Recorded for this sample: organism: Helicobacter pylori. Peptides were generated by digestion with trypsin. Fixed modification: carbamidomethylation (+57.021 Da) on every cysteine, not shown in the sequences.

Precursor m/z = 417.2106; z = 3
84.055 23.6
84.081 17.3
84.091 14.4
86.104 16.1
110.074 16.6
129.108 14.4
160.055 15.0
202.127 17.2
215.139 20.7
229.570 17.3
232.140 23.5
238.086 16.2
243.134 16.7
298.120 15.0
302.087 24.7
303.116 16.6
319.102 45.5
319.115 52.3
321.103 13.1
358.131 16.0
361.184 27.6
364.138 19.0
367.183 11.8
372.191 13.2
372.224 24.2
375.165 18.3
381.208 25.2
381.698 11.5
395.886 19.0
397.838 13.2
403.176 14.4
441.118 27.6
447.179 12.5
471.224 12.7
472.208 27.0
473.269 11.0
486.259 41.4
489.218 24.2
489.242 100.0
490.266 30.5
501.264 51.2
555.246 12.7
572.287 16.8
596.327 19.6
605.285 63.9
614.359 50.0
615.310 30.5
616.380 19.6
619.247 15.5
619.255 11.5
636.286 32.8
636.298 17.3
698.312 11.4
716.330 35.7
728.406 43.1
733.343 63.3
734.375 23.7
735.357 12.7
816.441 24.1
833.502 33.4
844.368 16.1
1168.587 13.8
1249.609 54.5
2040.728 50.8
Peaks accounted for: y2+ at 232.14, y3+ at 361.18, y4+ at 489.24, y5+ at 636.29, b4+ at 372.22, b5+ at 501.26, b6+ at 614.36, b7++ at 381.21, y4-H2O+ at 471.22, y4-NH3+ at 472.21, y5-CH4SO+ at 572.29, y5-NH3+ at 619.25, b6-H2O+ at 596.33, b7-H2O++ at 372.19, a5+ at 473.27, parent-CH4SO+++ at 395.89, parent+ at 1249.61, immonium K-NH3 at 84.08
Candidate peptides:
* KTAAELM[Oxidation]QEGR	99%
Modifications: oxidation on M7
Molecular formula: C50H88N16O19S
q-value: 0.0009
Source protein: Urease subunit alpha (ureA, P14916)
Position in protein: 52-62
Organism: Helicobacter pylori
Precursor neutral mass: 1248.610 Da